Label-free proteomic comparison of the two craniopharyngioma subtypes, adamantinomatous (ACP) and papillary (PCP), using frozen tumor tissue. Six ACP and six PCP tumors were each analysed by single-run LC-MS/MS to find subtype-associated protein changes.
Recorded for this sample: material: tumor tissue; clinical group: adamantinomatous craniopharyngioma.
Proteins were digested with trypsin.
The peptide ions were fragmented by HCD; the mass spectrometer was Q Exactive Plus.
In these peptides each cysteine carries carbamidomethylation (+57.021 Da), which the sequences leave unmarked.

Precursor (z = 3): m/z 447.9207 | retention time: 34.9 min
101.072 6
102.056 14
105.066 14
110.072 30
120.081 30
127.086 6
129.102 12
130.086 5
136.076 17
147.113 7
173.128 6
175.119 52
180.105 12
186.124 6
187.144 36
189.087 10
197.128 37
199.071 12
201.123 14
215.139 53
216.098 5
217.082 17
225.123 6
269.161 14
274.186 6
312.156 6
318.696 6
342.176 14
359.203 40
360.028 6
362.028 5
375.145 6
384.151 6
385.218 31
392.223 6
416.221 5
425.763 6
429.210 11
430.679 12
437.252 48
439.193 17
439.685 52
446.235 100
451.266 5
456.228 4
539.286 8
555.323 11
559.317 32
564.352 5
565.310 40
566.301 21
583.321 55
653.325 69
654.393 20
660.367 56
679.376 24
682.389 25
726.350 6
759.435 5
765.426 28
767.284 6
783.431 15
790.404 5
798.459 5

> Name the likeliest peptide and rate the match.
  RVEPTVTISPSR, firm, 99%

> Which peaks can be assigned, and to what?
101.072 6 n/a
102.056 14 immonium E
105.066 14 n/a
110.072 30 n/a
120.081 30 b2-NH3++
127.086 6 n/a
129.102 12 n/a
130.086 5 n/a
136.076 17 n/a
147.113 7 n/a
173.128 6 int. TV-CO
175.119 52 y1+
180.105 12 y3++
186.124 6 n/a
187.144 36 int. TI-CO
189.087 10 n/a
197.128 37 int. TI-H2O
199.071 12 n/a
201.123 14 int. TV
215.139 53 int. TI
216.098 5 n/a
217.082 17 n/a
225.123 6 n/a
269.161 14 n/a
274.186 6 n/a
312.156 6 n/a
318.696 6 n/a
342.176 14 y3-NH3+
359.203 40 y3+
360.028 6 n/a
362.028 5 n/a
375.145 6 n/a
384.151 6 n/a
385.218 31 b3+
392.223 6 b7++
416.221 5 n/a
425.763 6 n/a
429.210 11 y4-NH3+
430.679 12 n/a
437.252 48 n/a
439.193 17 n/a
439.685 52 n/a
446.235 100 y4+
451.266 5 n/a
456.228 4 n/a
539.286 8 n/a
555.323 11 a5+
559.317 32 y5+
564.352 5 n/a
565.310 40 b5-H2O+
566.301 21 n/a
583.321 55 b5+
653.325 69 n/a
654.393 20 a6+
660.367 56 y6+
679.376 24 n/a
682.389 25 b6+
726.350 6 n/a
759.435 5 y7+
765.426 28 b7-H2O+
767.284 6 n/a
783.431 15 b7+
790.404 5 n/a
798.459 5 n/a

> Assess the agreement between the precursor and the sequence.
The calculated m/z is 447.9210, so the error is -0.7 ppm.

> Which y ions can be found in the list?
y1, y3, y4, y5, y6 and y7.

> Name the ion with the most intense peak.
The peak at m/z 446.235 is y4+: the last 4 residues (SPSR), charge 1+.